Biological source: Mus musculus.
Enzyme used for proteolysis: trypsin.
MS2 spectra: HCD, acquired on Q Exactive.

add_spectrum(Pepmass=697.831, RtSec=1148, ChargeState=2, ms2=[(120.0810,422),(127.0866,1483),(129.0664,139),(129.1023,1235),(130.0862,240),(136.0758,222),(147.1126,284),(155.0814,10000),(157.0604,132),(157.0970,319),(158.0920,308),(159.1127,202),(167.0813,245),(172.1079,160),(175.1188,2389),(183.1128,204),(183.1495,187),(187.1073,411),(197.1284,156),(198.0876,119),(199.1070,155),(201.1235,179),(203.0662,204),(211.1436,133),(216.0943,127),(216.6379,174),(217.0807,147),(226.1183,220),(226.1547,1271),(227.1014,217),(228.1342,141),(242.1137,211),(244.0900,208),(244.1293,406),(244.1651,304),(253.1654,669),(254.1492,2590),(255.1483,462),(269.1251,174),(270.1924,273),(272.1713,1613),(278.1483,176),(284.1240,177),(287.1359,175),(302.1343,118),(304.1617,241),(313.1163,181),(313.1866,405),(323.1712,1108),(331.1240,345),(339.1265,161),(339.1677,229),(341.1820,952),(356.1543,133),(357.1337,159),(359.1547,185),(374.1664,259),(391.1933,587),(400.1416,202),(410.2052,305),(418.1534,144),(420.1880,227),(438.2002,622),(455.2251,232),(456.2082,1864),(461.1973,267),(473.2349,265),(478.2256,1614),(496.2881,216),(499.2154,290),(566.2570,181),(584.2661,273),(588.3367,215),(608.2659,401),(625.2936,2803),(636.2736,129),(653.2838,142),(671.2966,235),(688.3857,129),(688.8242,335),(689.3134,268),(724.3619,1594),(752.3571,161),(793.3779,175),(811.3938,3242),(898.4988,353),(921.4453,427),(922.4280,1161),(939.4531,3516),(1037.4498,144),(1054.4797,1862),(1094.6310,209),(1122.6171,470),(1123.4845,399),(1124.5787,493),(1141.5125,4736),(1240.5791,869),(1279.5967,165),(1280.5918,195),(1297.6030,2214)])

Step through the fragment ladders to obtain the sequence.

Since the precursor at m/z 697.831 has charge 2+, its neutral mass is 1393.647 Da.

In the y series, reading runs from the C-terminus and begins at water plus a proton (19.018):
y1 175.1188: +156.1010 = R
y2 304.1617: +129.0429 = E
y3 391.1933: +87.0316 = S
y4 478.2256: +87.0323 = S
y5 625.2936: +147.0680 = F
y6 724.3619: +99.0683 = V
y7 811.3938: +87.0319 = S
y8 939.4531: +128.0593 = Q
y9 1054.4797: +115.0266 = D
y10 1141.5125: +87.0328 = S
y11 1240.5791: +99.0666 = V
y12 1297.6030: +57.0239 = G
Between the last y ion and the whole peptide (MH+): 97.05 = P

From the N-terminus, the b series, with one proton (1.007) as its origin:
b2 155.0814: +154.0741 = tentatively G + P, order unknown
b3 254.1492: +99.0678 = V
b4 341.1820: +87.0328 = S
b5 456.2082: +115.0262 = D
b6 584.2661: +128.0579 = Q
b7 671.2966: +87.0305 = S

Result: PGVSDQSVFSSER, 1393.647 Da (calculated).

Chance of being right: 0.99
Ions assigned:
120.08 imm(F)
127.09 a2
129.10 internal GV-CO
155.08 b2
157.10 internal GV
158.09 y1-NH3
159.11 internal VS-CO
175.12 y1
187.11 internal VS
203.07 internal SD
217.08 internal SE
226.12 internal GVS-H2O
226.15 a3
244.13 internal GVS
254.15 b3
284.12 internal VSD-H2O
287.14 y2-NH3
302.13 internal VSD
304.16 y2
313.12 internal SDQ-H2O
313.19 a4
323.17 b4-H2O
331.12 internal SDQ
341.18 b4
359.15 internal GVSD
374.17 y3-NH3
391.19 y3
418.15 internal SDQS
438.20 b5-H2O
456.21 b5
461.20 y4-NH3
478.23 y4
566.26 b6-H2O
584.27 b6
608.27 y5-NH3
625.29 y5
653.28 b7-H2O
671.30 b7
688.82 precursor-H2O^2+
689.31 precursor-NH3^2+
724.36 y6
752.36 b8-H2O
793.38 y7-H2O
811.39 y7
921.45 y8-H2O
922.43 y8-NH3
939.45 y8
1037.45 y9-NH3
1054.48 y9
1141.51 y10
1240.58 y11
1279.60 y12-H2O
1280.59 y12-H2O isotope
1297.60 y12